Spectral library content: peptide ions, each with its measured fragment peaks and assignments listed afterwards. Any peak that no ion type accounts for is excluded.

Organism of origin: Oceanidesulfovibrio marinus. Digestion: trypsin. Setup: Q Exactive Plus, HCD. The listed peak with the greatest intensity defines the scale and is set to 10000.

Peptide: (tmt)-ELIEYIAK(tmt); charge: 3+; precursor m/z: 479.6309
102.055 / 721 immonium E
136.076 / 8359 immonium Y
230.170 / 2896 cleaved tag
359.212 / 687 b1
376.275 / 8359 y1
430.286 / 592 y2-NH3
447.312 / 10000 y2
472.296 / 2047 b2
560.396 / 1499 y3
585.380 / 1934 b3
686.428 / 356 a4
714.423 / 6030 b4
723.458 / 402 y4
849.490 / 429 a5
877.486 / 2020 b5
Confidence: 0.99